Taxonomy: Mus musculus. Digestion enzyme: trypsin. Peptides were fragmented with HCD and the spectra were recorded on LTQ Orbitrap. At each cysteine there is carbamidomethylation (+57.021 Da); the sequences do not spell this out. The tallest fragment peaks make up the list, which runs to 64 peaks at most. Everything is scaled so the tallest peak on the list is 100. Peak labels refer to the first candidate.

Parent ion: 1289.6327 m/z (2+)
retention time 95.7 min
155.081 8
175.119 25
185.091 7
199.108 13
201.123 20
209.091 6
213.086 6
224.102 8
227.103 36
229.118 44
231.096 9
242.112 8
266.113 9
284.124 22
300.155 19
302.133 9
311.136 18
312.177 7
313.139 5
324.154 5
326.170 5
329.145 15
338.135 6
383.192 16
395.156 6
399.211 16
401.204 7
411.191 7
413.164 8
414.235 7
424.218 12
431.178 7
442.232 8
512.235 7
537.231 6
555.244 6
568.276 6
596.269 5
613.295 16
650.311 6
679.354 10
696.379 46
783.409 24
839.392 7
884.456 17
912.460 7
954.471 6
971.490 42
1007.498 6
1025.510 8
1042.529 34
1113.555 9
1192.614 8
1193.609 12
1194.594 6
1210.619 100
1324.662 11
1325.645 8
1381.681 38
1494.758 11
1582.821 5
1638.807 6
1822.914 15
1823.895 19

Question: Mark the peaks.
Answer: y1 175.119; y2 312.177; y3 399.211; y6 696.379; y7 783.409; y8 884.456; y9 971.490; y10 1042.529; y11 1113.555; y12 1210.619; y13 1324.662; y14 1381.681; y15 1494.758; y17 1638.807; y19 1822.914; b2 229.118; b3 300.155; b4 401.204; y6-NH3 679.354; y9-NH3 954.471; y10-NH3 1025.510; y12-H2O 1192.614; b4-H2O 383.192; b5-H2O 512.235; a2 201.123; internal-PS 185.091; internal-EP-CO 199.108; internal-EP-H2O 209.091; internal-TE-H2O 213.086; internal-PSG-H2O 224.102; internal-EP 227.103; internal-TE 231.096; internal-PSG 242.112; internal-EAT-H2O 284.124; internal-EAT 302.133; internal-PEP 324.154; internal-PSGS 329.145; internal-EATE 431.178; internal-PSGSI 442.232; internal-PEPSGS 555.244

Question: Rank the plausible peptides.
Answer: VEATEPEPSGSIGNPAASTSPSLSHR, probability 90%

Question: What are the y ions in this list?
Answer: y1, y2, y3, y6, y7, y8, y9, y10, y11, y12, y13, y14, y15, y17 and y19.

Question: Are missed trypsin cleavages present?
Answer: No missed sites.